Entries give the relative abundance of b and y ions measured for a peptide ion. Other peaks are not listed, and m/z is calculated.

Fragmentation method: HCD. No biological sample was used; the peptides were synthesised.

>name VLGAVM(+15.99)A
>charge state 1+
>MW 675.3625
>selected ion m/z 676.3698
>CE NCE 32
213.160: 18 b2
237.090: 100 y2
270.181: 55 b3
336.159: 66 y3
341.218: 85 b4
440.287: 28 b5
464.217: 11 y5
587.322: 8 b6

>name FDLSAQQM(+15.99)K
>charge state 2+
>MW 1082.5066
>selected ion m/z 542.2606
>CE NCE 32
147.113: 11 y1
263.103: 100 b2
294.148: 19 y2
354.671: 2 y6^2+
376.187: 9 b3
411.213: 11 y7^2+
422.207: 12 y3
463.219: 5 b4
534.256: 4 b5
550.265: 16 y4
621.302: 52 y5
708.334: 89 y6
790.373: 2 b7
821.419: 43 y7
936.445: 27 y8

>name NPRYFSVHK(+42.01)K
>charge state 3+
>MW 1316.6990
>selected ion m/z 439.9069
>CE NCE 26
147.113: 9 y1
227.642: 45 y3^2+
277.176: 12 y4^2+
317.218: 40 y2
320.692: 23 y5^2+
383.188: 21 b6^2+
454.277: 100 y3
531.267: 13 b4
553.346: 34 y4
553.809: 7 y8^2+
602.335: 86 y9^2+
640.378: 45 y5
678.336: 13 b5
765.368: 43 b6
864.436: 11 b7

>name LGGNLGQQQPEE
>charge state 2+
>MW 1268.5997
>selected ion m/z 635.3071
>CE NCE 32
148.060: 15 y1
171.113: 3 b2
228.134: 5 b3
277.103: 7 y2
342.177: 16 b4
374.156: 100 y3
455.261: 9 b5
502.214: 4 y4
512.283: 6 b6
640.341: 5 b7
768.400: 11 b8
896.458: 16 b9
993.511: 3 b10

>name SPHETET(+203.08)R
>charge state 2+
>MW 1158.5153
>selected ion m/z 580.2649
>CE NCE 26
185.092: 2 b2
322.151: 2 b3
451.194: 1 b4
488.223: 100 y6^2+
536.749: 3 y7^2+
709.336: 4 y4
838.379: 5 y5
975.438: 3 y6

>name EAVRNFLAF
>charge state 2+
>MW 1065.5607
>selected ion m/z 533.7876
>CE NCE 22
166.086: 95 y1
201.087: 6 b2
237.123: 87 y2
359.188: 10 b6^2+
415.730: 29 b7^2+
451.248: 43 b8^2+
456.257: 2 b4
570.299: 1 b5
717.368: 23 b6
767.420: 5 y6
830.452: 100 b7
866.488: 5 y7
901.489: 88 b8

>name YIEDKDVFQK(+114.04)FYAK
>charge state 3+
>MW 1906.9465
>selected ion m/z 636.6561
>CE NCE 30
147.113: 21 y1
218.150: 26 y2
277.155: 27 b2
381.213: 23 y3
382.677: 1 b6^2+
406.197: 3 b3
449.743: 2 y6^2+
521.224: 3 b4
523.277: 5 y7^2+
528.282: 30 y4
572.811: 2 y8^2+
630.325: 1 y9^2+
649.319: 1 b5
690.843: 1 b10^2+
694.372: 20 y10^2+
751.886: 27 y11^2+
764.346: 10 b6
770.420: 32 y5
816.407: 100 y12^2+
863.415: 14 b7
872.949: 31 y13^2+
898.478: 23 y6
1010.483: 5 b8
1045.547: 27 y7
1138.542: 2 b9
1144.615: 7 y8
1259.642: 10 y9

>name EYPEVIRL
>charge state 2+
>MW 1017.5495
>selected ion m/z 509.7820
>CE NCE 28
132.102: 3 y1
288.203: 3 y2
293.113: 5 b2
363.729: 100 y6^2+
401.287: 7 y3
445.261: 3 y7^2+
500.355: 17 y4
629.398: 16 y5
726.451: 54 y6

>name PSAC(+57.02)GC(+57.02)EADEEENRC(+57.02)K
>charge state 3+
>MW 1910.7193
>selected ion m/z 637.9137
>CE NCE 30
147.113: 2 y1
185.092: 25 b2
256.129: 9 b3
289.147: 5 y4^2+
307.143: 4 y2
353.669: 4 y5^2+
416.160: 10 b4
418.190: 5 y6^2+
463.245: 3 y3
473.181: 2 b5
482.711: 16 y7^2+
540.225: 5 y8^2+
575.743: 8 y9^2+
577.287: 9 y4
633.212: 6 b6
640.265: 5 y10^2+
706.330: 12 y5
720.280: 9 y11^2+
748.791: 38 y12^2+
762.255: 10 b7
803.299: 1 b14^2+
828.806: 50 y13^2+
833.292: 3 b8
835.373: 11 y6
864.325: 74 y14^2+
883.314: 2 b15^2+
907.841: 100 y15^2+
948.319: 11 b9
964.415: 12 y7
1077.361: 2 b10
1079.442: 12 y8
1150.479: 8 y9
1279.522: 4 y10
1496.574: 2 y12

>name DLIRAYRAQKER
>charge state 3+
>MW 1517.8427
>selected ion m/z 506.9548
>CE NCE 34
175.119: 100 y1
229.118: 25 b2
304.162: 6 y2
316.180: 6 y5^2+
394.230: 3 y6^2+
432.257: 8 y3
444.756: 17 b7^2+
475.762: 11 y7^2+
480.275: 6 b8^2+
511.281: 42 y8^2+
544.304: 6 b9^2+
560.315: 11 y4
569.341: 3 b5
608.352: 14 b10^2+
631.352: 14 y5
672.873: 28 b11^2+

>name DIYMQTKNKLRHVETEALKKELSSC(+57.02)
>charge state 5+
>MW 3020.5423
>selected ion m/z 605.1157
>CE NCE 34
179.048: 100 y1
229.118: 18 b2
266.081: 28 y2
353.113: 4 y3
392.182: 3 b3
426.218: 2 y7^2+
482.760: 2 y8^2+
510.273: 2 b12^3+
518.279: 5 y9^2+
696.377: 1 b11^2+
714.716: 2 y18^3+
723.334: 4 y6
757.414: 3 y19^3+
764.906: 3 b12^2+
791.097: 5 y20^3+
814.440: 3 b13^2+
833.783: 6 y21^3+
851.429: 4 y7
877.463: 3 y22^3+
890.486: 1 b22^3+
964.513: 2 y8

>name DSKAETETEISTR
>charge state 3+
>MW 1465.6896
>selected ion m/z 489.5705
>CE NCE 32
175.119: 18 y1
203.066: 7 b2
238.645: 2 y4^2+
276.167: 11 y2
331.161: 5 b3
363.199: 88 y3
381.169: 2 b7^2+
402.198: 6 b4
431.693: 2 b8^2+
476.283: 100 y4
531.241: 17 b5
605.325: 48 y5
632.289: 13 b6
706.373: 39 y6
761.331: 15 b7
835.416: 2 y7
862.379: 6 b8
991.421: 5 b9

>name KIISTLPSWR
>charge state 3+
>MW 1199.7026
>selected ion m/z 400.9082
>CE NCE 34
175.119: 38 y1
242.186: 3 b2
273.145: 37 y4^2+
355.270: 6 b3
361.198: 9 y2
442.302: 2 b4
448.230: 39 y3
543.350: 22 b5
545.283: 100 y4
656.434: 2 b6

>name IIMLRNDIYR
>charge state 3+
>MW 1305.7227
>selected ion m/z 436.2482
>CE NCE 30
175.119: 6 y1
227.175: 4 b2
338.182: 2 y2
418.722: 1 y6^2+
451.266: 8 y3
475.264: 8 y7^2+
540.785: 100 y8^2+
597.327: 49 y9^2+
680.336: 3 y5
856.471: 1 b7